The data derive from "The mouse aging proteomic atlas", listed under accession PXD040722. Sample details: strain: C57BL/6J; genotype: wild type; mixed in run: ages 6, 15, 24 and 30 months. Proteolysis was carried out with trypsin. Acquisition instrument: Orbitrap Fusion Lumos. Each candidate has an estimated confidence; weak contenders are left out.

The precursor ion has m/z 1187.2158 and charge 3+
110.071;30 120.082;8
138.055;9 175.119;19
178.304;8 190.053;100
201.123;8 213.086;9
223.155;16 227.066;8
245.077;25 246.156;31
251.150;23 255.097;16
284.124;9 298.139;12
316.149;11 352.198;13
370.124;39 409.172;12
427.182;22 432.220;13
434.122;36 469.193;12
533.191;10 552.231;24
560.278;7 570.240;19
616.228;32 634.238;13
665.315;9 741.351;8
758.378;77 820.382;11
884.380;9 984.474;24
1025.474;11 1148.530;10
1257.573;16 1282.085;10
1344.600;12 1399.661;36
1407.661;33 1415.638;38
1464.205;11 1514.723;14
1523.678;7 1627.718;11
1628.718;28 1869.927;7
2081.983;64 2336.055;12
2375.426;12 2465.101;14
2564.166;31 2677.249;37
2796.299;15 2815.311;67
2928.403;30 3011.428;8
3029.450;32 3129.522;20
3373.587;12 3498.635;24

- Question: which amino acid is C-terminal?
  R = arginine.

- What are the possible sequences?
  [Acetyl]-M[Oxidation]EDVTLHIVERPYSGFPDASSEGPEPTQGEAR
Confidence: confident

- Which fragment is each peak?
  110.07 immonium H; 120.08 immonium F; 175.12 y1+; 190.05 b1+; 246.16 y2+; 255.10 b2-CH4SO+; 284.12 int PDA; 298.14 int DVT-H2O; 316.15 int DVT; 352.20 int TLH; 370.12 b3-CH4SO+; 432.22 y4+; 434.12 b3+; 469.19 b4-CH4SO+; 533.19 b4+; 560.28 y5+; 570.24 b5-CH4SO+; 616.23 b5-H2O+; 634.24 b5+; 741.35 y7-NH3+; 758.38 y7+; 820.38 b7-CH4SO+; 884.38 b7+; 984.47 y9+; 1257.57 y12+; 1282.09 y24++; 1344.60 y13+; 1415.64 y14+; 1627.72 y16+; 2796.30 y26-NH3+

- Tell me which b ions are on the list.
  b1, b3, b4, b5 and b7.

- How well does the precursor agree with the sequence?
  Against the calculated m/z of 1187.2142, the error is +1.3 ppm.